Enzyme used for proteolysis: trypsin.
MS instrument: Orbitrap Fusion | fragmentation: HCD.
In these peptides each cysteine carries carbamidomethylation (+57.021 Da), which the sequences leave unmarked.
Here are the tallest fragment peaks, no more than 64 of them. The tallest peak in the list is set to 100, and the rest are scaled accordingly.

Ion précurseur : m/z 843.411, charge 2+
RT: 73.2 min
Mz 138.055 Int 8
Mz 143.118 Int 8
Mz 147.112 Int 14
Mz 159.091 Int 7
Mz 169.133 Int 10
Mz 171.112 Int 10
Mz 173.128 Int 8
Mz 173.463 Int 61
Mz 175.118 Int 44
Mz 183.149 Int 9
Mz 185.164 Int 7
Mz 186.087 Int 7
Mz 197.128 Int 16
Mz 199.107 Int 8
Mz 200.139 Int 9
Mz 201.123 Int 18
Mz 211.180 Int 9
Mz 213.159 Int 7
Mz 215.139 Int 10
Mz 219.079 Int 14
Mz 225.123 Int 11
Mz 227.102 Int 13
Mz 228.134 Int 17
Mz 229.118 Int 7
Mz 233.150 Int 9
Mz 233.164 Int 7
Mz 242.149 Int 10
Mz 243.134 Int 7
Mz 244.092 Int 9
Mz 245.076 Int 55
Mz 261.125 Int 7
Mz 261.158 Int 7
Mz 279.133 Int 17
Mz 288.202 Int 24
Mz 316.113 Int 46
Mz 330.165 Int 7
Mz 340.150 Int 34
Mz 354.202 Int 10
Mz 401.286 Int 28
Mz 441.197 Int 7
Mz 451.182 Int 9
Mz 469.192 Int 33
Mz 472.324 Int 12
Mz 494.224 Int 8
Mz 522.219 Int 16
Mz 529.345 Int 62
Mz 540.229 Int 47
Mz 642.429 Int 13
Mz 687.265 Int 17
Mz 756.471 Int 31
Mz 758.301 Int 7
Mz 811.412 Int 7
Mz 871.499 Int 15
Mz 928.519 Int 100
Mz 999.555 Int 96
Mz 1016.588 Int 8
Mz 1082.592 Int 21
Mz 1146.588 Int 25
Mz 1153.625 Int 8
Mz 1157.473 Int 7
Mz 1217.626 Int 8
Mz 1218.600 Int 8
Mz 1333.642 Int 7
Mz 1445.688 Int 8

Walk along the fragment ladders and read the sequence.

The 2+ precursor at m/z 843.411 corresponds to a neutral mass of 1684.807 Da.

y-ion ladder, read starting at the C-terminus, from H2O plus a proton (19.018):
y1 175.118: +156.100 = R
y2 288.202: +113.084 = L/I
y3 401.286: +113.084 = L/I
y4 472.324: +71.038 = A
y5 529.345: +57.021 = G
y6 642.429: +113.084 = L/I
y7 756.471: +114.042 = N
y8 871.499: +115.028 = D
y9 928.519: +57.020 = G
y10 999.555: +71.036 = A
y11 1146.588: +147.033 = M(+15.99)
y12 1217.626: +71.038 = A
From the last y ion to the whole peptide (MH+): 468.19 = a stretch of undetermined residues

With a proton (1.007) as the starting point, the b ladder from the N-terminus reads:
b ion 225.123: +224.116 = a stretch of undetermined residues
b ion 340.150: +115.027 = D
b ion 469.192: +129.042 = E
b ion 540.229: +71.037 = A
b ion 687.265: +147.036 = M(+15.99)
b ion 758.301: +71.036 = A
b ion 1157.473: +399.172 = a stretch of undetermined residues

Combined: <224.116>DEAM(ox)AGDNLGALLR. These steps give only the mass of each gap. Each L may be isoleucine.

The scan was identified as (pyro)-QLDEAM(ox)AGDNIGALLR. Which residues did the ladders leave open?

(pyro)-QL accounts for the 224.116 gap (calc. 224.116).
Calculated mass 1684.809 Da; observed 1684.807 Da.

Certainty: 0.99
Identified fragments:
| m/z | ion |
|---|---|
| 143.12 | int(IG-CO) |
| 171.11 | int(IG) |
| 175.12 | y1 |
| 197.13 | a2 |
| 200.14 | int(NI-CO) |
| 201.12 | int(LD-CO) |
| 219.08 | int(AM(ox)) |
| 225.12 | b2 |
| 228.13 | int(NI) |
| 229.12 | int(LD) |
| 242.15 | int(IGA) |
| 244.09 | int(AGD) |
| 245.08 | int(DE) |
| 288.20 | y2 |
| 316.11 | int(DEA) |
| 340.15 | b3 |
| 401.29 | y3 |
| 441.20 | a4 |
| 451.18 | b4-H2O |
| 469.19 | b4 |
| 472.32 | y4 |
| 522.22 | b5-H2O |
| 529.35 | y5 |
| 540.23 | b5 |
| 642.43 | y6 |
| 687.27 | b6 |
| 756.47 | y7 |
| 758.30 | b7 |
| 811.41 | p-CH4SO++ |
| 871.50 | y8 |
| 928.52 | y9 |
| 999.56 | y10 |
| 1082.59 | y11-CH4SO |
| 1146.59 | y11 |
| 1153.63 | y12-CH4SO |
| 1157.47 | b11 |
| 1217.63 | y12 |